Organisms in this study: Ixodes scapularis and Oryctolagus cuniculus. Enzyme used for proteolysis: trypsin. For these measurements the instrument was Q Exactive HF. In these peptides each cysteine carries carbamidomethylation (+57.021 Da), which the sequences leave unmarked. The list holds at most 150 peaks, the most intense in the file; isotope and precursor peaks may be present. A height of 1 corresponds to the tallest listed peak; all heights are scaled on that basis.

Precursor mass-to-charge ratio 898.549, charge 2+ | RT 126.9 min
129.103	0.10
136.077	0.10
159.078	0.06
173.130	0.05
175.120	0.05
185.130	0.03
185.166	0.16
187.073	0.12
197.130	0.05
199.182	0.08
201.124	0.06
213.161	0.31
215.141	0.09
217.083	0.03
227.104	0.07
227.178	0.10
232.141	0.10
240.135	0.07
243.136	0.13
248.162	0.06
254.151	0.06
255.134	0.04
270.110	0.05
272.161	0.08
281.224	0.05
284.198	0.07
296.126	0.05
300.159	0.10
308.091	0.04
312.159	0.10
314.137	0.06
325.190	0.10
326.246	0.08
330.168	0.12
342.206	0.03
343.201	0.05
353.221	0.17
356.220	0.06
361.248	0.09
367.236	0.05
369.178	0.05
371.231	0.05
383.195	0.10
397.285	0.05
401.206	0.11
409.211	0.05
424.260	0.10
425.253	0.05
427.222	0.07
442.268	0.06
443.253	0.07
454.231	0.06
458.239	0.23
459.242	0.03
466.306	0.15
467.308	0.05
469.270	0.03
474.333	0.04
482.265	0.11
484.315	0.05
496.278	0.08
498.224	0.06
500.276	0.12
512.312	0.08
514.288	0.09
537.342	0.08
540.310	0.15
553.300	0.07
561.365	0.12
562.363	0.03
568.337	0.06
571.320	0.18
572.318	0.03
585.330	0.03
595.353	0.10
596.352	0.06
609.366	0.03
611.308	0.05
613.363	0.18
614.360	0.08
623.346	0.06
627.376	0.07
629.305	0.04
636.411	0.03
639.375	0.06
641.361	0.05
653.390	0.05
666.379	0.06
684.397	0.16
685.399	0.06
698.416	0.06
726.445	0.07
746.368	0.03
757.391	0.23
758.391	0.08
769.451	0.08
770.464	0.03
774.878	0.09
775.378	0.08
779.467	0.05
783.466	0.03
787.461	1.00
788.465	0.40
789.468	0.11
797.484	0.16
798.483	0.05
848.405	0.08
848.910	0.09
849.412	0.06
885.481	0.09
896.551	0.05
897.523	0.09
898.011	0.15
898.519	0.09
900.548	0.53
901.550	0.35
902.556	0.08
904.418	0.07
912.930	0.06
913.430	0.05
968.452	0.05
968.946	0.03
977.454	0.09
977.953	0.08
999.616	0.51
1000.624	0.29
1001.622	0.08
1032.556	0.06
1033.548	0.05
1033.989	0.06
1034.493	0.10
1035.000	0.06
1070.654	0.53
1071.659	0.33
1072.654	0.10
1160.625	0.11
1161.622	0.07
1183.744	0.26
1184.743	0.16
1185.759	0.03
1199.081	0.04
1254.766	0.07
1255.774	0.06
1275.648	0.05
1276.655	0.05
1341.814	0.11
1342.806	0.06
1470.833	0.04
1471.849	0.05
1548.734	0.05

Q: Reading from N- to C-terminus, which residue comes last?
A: That is lysine (K).

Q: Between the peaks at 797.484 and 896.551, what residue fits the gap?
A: Gap: 99.067 | Match: valine (V) | Residue mass: 99.068

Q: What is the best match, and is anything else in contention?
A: VLIESALAVIPESLLTK [confident, 99%]

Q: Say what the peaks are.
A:
mz,ion
129.103,y1-H2O
159.078,int(SA)
173.130,int(SL-CO)
185.130,int(AL)
185.166,a2
197.130,int(LT-H2O)
199.182,int(LI-CO)
201.124,int(SL)
213.161,b2
215.141,int(LT)
217.083,int(ES)
227.104,int(PE)
227.178,int(LI)
243.136,int(IE)
248.162,y2
254.151,int(SAL-H2O)
272.161,int(SAL)
284.198,int(LAV)
296.126,int(PES-H2O)
312.159,int(IES-H2O)
314.137,int(PES)
326.246,b3
330.168,int(IES)
343.201,int(SALA)
356.220,int(LIE)
361.248,y3
397.285,int(LAVI)
427.222,int(IPES)
442.268,y8-NH3++
443.253,int(LIES)
474.333,y4
540.310,int(PESLL)
561.365,y5
562.363,y5 isotope
595.353,b6-H2O
596.352,b6-H2O isotope
613.363,b6
726.445,b7
769.451,y7-H2O
779.467,b8-H2O
783.466,y15-H2O++
787.461,y7
788.465,y7 isotope
789.468,y7 2nd isotope
797.484,b8
798.483,b8 isotope
896.551,b9
900.548,y8
901.550,y8 isotope
902.556,y8 2nd isotope
999.616,y9
1000.624,y9 isotope
1001.622,y9 2nd isotope
1070.654,y10
1071.659,y10 isotope
1072.654,y10 2nd isotope
1183.744,y11
1184.743,y11 isotope
1254.766,y12
1255.774,y12 isotope
1341.814,y13
1342.806,y13 isotope
Likely interfering peptide: DALTDLLEEFGTDDGAFKGELPEGR, 3+, precursor 899.10. Ions: y1 175.120, b2 187.073, y2 232.141, b3 300.159, b4 401.206, y4 458.239, y7 757.391, y8 885.481, y9 1032.556, y12 1275.648, y15 1548.734